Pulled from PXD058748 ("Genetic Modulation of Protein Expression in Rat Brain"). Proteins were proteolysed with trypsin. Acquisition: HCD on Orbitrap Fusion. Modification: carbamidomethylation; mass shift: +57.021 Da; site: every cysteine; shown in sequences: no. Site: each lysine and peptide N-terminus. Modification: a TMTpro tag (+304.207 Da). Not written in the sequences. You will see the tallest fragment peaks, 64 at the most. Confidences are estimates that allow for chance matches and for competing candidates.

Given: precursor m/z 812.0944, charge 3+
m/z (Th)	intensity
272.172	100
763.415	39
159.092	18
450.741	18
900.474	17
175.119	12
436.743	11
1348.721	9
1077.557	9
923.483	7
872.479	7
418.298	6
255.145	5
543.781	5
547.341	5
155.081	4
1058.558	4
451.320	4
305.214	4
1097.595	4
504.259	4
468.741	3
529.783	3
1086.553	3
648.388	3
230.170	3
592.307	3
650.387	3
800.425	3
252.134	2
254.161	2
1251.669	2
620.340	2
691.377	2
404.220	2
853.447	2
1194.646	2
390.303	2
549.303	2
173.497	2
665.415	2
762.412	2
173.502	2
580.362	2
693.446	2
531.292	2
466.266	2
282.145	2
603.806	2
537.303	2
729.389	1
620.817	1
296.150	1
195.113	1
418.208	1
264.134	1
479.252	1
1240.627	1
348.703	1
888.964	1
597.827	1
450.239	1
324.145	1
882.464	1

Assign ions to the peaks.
{"y2": 272.172, "b4": 763.415, "Imm-W": 159.092, "b5^2": 450.741, "b5": 900.474, "y1": 175.119, "y14": 1348.721, "a5": 872.479, "b1": 418.298, "y2-NH3": 255.145, "b6^2": 543.781, "b2": 547.341, "int PG": 155.081, "a6": 1058.558, "cleaved tag": 305.214, "y11": 1097.595, "b6": 1086.553, "b3": 648.388, "b7^2": 592.307, "y8": 800.425, "int PGP": 252.134, "y2-H2O": 254.161, "y13": 1251.669, "b13^2": 853.447, "y12": 1194.646, "a1": 390.303, "y11^2": 549.303, "int PPSLA": 466.266, "int PPS": 282.145, "int PPSLAA": 537.303, "y7": 729.389, "b8^2": 620.817, "int HW-CO": 296.150, "int PP": 195.113, "y5-H2O^2": 264.134, "b8": 1240.627, "b14^2": 888.964, "y12^2": 597.827, "int HW": 324.145, "b5-H2O": 882.464}

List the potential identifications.
  IETDHWPGPPSLAAIGTDPR (prob. 0.99)

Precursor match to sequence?
m/z (calc) = 812.0944; error = 0.0 ppm.